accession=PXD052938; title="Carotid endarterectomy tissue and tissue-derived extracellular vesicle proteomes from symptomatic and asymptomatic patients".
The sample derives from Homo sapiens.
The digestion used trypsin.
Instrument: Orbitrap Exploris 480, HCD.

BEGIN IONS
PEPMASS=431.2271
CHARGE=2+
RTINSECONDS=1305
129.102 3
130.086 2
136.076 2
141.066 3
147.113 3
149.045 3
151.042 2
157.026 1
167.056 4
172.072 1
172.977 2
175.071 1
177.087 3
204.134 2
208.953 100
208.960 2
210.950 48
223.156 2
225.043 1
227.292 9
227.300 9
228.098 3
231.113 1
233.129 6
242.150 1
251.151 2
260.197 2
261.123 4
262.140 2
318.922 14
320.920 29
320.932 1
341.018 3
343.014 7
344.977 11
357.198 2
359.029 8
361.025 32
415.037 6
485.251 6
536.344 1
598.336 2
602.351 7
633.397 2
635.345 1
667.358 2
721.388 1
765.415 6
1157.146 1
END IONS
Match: HIYAISSA (prob. 70%)
Ion assignments:
| m/z | ion |
|---|---|
| 136.076 | immonium Y |
| 177.087 | y2+ |
| 223.156 | a2+ |
| 251.151 | b2+ |
| 485.251 | b4+ |
| 598.336 | b5+ |
| 667.358 | b6-H2O+ |